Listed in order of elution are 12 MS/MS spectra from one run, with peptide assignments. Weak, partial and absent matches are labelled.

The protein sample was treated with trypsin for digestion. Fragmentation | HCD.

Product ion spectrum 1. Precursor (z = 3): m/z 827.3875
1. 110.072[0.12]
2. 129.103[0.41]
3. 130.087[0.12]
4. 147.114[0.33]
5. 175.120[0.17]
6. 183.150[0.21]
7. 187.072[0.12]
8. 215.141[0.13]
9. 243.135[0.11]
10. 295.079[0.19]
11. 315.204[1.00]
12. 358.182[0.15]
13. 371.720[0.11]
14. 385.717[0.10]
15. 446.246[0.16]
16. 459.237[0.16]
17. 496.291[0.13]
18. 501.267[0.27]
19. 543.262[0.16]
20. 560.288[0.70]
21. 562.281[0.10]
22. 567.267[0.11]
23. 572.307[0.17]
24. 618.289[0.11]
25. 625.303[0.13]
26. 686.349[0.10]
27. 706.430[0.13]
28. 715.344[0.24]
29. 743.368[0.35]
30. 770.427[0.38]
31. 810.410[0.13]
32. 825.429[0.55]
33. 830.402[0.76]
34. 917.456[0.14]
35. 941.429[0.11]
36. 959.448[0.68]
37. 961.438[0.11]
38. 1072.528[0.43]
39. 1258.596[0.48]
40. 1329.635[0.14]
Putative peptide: KM(+15.99)GINPIMM(+31.99)SAGELESGNAGEPAK (50%); KM(+15.99)GINPIM(+31.99)MSAGELESGNAGEPAK (35%)
The site of the modification is ambiguous.
Assigned peaks (first sequence):
y1-H2O 129.103
y1-NH3 130.087
y1 147.114
internal-GE 187.072
internal-EL-CO 215.141
internal-EL 243.135
internal-MM(+31.99) 295.079
y3 315.204
b7++ 385.717
b4 446.246
b5-CH4SO 496.291
y5 501.267
b5-NH3 543.262
b5 560.288
b10-H2O++ 567.267
y6 572.307
y7 686.349
b7-CH4SO 706.430
y8 743.368
b7 770.427
y9 830.402
y10-H2O 941.429
y10 959.448
y11 1072.528
y13 1258.596
y14 1329.635

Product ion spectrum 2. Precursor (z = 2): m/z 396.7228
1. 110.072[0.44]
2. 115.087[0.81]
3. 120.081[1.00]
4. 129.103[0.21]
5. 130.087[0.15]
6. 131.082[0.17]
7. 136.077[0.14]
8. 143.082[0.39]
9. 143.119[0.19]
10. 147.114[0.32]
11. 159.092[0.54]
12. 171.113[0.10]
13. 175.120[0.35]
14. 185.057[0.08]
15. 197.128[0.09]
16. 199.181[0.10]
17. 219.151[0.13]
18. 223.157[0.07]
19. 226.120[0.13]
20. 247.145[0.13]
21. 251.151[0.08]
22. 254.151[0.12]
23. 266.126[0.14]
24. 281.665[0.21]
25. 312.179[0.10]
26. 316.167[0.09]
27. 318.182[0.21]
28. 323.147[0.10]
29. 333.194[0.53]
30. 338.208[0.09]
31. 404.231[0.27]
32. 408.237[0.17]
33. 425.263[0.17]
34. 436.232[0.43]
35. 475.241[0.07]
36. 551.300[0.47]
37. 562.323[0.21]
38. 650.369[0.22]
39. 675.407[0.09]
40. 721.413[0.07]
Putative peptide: AAVFAWK (99%)
Modified residues: none | Cleavages seen: 6 of 6 | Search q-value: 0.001 | Peptide ends: one end was not made by the enzyme | Stretches of unproven order: none
Assigned peaks:
a2 115.087
imm F 120.081
y1-H2O 129.103
y1-NH3 130.087
b2 143.082
internal-AV-CO 143.119
y1 147.114
imm W 159.092
internal-AV 171.113
internal-VF-CO 219.151
internal-VF 247.145
y2-NH3 316.167
internal-AVF 318.182
y2 333.194
y3 404.231
y4 551.300
y5 650.369
y6 721.413

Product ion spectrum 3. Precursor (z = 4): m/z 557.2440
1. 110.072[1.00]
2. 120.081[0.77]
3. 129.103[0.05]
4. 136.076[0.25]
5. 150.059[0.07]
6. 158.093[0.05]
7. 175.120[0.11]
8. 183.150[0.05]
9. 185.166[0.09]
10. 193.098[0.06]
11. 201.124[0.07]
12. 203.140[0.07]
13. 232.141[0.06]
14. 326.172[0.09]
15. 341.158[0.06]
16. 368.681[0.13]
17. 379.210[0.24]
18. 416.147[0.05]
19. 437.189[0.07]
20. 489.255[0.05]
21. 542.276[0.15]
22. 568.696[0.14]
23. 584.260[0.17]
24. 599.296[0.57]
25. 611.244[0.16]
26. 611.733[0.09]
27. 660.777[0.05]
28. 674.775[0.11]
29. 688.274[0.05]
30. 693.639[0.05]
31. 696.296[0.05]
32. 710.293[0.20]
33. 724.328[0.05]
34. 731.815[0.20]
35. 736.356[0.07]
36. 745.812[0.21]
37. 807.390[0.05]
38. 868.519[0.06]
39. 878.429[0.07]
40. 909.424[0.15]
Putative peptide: FGQEEETYNIVAAHGYFGR and a calcium ion in place of two protons (+37.947 Da), position not fixed by the fragments (90%)
Assigned peaks:
imm H 110.072
imm F 120.081
imm Y 136.076
y1-NH3 158.093
y1 175.120
y2 232.141
y6++ 368.681
y3 379.210
y9++ 489.255
y4 542.276
y5 599.296
y18+++ 693.639
y6 736.356
y7 807.390
y8 878.429

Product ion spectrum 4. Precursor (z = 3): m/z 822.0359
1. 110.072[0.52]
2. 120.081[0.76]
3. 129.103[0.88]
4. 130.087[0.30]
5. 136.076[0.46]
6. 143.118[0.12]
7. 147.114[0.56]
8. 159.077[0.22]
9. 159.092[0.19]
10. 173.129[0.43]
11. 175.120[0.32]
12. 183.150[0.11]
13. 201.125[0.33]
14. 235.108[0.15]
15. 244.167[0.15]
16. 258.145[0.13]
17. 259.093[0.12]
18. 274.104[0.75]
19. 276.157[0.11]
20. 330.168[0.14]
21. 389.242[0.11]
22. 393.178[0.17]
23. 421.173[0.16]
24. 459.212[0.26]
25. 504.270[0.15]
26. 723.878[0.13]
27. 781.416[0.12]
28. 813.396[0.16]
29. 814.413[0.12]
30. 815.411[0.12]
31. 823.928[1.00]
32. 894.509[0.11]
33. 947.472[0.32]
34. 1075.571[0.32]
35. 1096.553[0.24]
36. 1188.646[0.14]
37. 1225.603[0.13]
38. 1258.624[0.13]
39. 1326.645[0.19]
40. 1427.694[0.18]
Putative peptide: TGDFVDESN(+0.98)ATTESDIEETFKK (65%); TGDFVDESNATTESDIEETFKK at M+1 (20%); none of these (15%)
A deamidated peptide is hard to tell from a heavier isotope of the unmodified one.
Assigned peaks (first sequence):
imm F 120.081
y1-H2O 129.103
y1-NH3 130.087
y1 147.114
b2 159.077
b3 274.104
a4 393.178
b4 421.173
y6 781.416
y9 1096.553
y10 1225.603
y11 1326.645
y12 1427.694

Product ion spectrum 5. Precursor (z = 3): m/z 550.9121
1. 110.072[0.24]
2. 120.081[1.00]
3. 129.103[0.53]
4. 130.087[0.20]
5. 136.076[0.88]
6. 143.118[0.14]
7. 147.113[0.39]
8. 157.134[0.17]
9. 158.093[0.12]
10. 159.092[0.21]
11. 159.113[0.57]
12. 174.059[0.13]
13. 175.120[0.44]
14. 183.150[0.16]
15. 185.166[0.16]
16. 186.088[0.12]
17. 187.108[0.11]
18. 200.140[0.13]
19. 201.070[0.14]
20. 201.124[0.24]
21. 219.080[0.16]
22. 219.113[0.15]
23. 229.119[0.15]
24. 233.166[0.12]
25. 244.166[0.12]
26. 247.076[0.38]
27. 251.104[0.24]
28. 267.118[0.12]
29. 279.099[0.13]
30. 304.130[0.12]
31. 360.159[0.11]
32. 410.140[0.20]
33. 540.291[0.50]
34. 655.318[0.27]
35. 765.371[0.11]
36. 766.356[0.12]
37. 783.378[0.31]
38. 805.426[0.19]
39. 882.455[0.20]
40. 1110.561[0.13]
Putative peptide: MDYMDLVQN(+0.98)HIDR (99%)
Modified residues: deamidation on N9 | Cleavages seen: 8 of 12 | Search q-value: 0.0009 | Stretches of unproven order: M1-D2, D5-L6, H10-D12
Assigned peaks:
imm H 110.072
imm Y 136.076
y1-NH3 158.093
y1 175.120
internal-DL-CO 201.124
a2 219.080
internal-DL 229.119
b2 247.076
internal-DY-CO 251.104
internal-DY 279.099
internal-MDL 360.159
b3 410.140
y4 540.291
y5 655.318
y6-H2O 765.371
y6-NH3 766.356
y6 783.378
y7 882.455
y9 1110.561

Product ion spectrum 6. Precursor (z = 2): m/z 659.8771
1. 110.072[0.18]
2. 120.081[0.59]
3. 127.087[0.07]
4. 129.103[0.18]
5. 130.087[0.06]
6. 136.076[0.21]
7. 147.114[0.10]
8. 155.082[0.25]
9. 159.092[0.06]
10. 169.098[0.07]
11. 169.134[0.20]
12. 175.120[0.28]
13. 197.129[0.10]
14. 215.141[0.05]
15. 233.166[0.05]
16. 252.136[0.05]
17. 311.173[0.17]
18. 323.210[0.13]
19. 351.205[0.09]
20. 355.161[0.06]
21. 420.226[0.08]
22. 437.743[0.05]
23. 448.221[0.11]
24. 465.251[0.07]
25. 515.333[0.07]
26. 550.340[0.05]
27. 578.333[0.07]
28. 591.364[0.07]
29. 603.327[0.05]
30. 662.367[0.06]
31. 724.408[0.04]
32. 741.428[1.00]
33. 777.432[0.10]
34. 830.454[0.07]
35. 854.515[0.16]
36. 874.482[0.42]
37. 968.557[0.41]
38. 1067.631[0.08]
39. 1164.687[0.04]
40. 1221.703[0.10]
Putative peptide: PGPVNIPEQVLR (99%)
Modified residues: none | Cleavages seen: 8 of 11 | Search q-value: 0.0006 | Peptide ends: one end was not made by the enzyme | Stretches of unproven order: P7-E8, Q9-L11
Assigned peaks:
a2 127.087
b2 155.082
internal-PV-CO 169.134
y1 175.120
internal-PV 197.129
b3 252.136
internal-PVN 311.173
a4 323.210
b4 351.205
internal-PEQ 355.161
b5-NH3 448.221
b5 465.251
y4 515.333
a6 550.340
b6 578.333
y6-NH3 724.408
y6 741.428
y7 854.515
y8 968.557
y9 1067.631
y10 1164.687
y11 1221.703

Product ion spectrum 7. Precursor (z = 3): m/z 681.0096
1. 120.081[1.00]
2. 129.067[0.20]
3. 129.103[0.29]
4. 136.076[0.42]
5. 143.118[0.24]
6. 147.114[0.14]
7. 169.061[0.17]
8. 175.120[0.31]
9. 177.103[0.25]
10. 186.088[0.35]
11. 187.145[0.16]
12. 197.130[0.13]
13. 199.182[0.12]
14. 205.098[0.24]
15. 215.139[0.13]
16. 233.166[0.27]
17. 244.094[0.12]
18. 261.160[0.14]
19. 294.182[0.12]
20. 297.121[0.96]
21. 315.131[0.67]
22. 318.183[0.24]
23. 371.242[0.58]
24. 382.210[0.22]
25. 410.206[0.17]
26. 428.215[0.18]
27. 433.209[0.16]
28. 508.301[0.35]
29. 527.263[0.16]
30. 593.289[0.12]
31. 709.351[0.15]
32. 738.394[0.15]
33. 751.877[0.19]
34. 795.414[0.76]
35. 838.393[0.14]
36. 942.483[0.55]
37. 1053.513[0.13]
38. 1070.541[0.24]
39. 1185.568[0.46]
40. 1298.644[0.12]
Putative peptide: unassigned

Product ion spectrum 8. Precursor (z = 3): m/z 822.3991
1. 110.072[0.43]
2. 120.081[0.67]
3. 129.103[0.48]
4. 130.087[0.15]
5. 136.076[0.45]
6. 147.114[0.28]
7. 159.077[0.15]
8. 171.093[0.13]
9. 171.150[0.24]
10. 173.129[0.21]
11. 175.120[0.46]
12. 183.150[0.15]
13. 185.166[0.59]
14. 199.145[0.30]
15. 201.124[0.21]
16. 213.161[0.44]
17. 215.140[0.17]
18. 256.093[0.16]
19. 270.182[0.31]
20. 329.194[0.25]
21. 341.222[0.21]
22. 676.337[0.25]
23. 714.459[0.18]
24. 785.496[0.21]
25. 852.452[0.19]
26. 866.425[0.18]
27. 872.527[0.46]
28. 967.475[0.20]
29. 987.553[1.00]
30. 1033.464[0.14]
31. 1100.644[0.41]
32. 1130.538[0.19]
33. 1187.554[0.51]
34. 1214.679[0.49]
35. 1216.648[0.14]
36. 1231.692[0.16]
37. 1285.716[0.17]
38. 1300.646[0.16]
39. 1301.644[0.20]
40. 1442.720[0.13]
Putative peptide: LVVDEAVNDDNSVVALNPATMEK plus a sodium ion in place of a proton (+21.982 Da), site not determined (30%); none of these (70%)
Assigned peaks:
y1-H2O 129.103
y1-NH3 130.087
y1 147.114
a2 185.166
b2 213.161
y6 676.337

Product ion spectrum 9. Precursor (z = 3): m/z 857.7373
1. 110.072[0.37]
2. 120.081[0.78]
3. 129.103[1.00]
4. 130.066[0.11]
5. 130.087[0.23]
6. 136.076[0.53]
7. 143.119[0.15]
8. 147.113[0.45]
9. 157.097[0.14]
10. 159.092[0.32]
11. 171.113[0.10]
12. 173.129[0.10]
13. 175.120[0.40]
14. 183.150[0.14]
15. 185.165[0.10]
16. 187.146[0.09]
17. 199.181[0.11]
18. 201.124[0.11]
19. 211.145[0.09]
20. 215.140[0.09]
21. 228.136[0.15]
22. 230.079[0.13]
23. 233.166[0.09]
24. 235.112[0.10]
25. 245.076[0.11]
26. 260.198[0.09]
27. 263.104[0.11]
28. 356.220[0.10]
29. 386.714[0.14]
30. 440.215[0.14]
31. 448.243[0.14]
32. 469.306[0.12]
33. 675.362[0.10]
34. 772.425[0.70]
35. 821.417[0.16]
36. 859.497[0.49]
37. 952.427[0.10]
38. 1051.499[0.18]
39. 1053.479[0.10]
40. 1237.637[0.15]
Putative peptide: NN(+0.98)AGFPHNVVFDEDEIPAGVDVSK (50%); N(+0.98)NAGFPHNVVFDEDEIPAGVDVSK (40%)
The site of the modification is ambiguous.
Assigned peaks (first sequence):
imm H 110.072
imm F 120.081
y1-H2O 129.103
y1-NH3 130.087
y1 147.113
internal-AGV 228.136
b2 230.079
y8++ 386.714
internal-PAGVD 440.215
y4 448.243
y7 675.362
y8 772.425
b9 952.427
b10 1051.499
b20-H2O++ 1053.479

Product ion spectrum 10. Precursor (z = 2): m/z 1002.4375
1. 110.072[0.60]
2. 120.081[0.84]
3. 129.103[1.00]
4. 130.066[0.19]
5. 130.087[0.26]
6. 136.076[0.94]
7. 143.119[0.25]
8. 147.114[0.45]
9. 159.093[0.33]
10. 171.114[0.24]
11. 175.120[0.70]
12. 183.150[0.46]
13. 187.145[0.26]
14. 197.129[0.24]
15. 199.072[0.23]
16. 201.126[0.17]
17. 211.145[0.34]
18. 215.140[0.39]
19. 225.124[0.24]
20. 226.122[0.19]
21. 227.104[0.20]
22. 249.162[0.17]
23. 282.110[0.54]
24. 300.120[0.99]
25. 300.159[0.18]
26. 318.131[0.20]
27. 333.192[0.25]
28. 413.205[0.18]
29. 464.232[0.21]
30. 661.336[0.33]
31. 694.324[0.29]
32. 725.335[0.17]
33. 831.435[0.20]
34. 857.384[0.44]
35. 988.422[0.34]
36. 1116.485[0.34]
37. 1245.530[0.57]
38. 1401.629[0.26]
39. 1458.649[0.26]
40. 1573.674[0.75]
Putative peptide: DTTLN(+0.98)GGVEQMYTEMASR (99%)
Modified residues: deamidation on N5 | Cleavages seen: 12 of 17 | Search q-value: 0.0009 | Stretches of unproven order: D1-T3, G7-V8, T13-E14, A16-S17
Assigned peaks:
imm Y 136.076
y1 175.120
internal-TL-CO 187.145
internal-TL-H2O 197.129
b2-H2O 199.072
internal-TL 215.140
b3-H2O 300.120
b3 318.131
y3 333.192
b4-H2O 413.205
y4 464.232
y6 694.324
y7 857.384
y8 988.422
y9 1116.485
y10 1245.530
y12 1401.629
y13 1458.649
y14 1573.674

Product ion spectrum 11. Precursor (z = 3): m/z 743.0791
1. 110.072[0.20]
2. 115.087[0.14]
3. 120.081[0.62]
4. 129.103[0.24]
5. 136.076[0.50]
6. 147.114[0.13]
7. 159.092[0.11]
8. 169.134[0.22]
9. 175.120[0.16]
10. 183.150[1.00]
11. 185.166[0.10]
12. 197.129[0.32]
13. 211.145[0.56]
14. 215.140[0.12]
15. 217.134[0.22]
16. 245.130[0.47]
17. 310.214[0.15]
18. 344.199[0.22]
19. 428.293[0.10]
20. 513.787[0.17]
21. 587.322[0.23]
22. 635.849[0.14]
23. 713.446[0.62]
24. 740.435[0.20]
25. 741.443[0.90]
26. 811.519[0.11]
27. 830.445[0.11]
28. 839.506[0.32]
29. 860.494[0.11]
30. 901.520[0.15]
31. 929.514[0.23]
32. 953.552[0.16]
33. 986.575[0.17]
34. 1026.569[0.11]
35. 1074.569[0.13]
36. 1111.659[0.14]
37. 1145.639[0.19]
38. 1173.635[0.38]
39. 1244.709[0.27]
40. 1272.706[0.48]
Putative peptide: unassigned

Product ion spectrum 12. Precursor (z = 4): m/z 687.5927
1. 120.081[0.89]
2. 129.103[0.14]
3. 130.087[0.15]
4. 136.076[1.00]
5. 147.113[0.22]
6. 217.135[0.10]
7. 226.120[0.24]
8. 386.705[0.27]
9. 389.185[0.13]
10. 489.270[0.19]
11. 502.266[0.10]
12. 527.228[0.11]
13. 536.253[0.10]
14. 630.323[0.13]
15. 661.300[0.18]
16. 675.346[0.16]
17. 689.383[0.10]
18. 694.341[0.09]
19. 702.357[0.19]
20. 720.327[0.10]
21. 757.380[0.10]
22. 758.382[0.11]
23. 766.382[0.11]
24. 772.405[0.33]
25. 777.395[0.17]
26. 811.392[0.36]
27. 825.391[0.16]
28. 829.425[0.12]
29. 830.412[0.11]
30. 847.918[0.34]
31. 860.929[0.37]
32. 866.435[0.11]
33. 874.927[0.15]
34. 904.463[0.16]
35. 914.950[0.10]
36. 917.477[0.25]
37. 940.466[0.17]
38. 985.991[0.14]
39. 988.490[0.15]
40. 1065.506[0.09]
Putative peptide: no confident match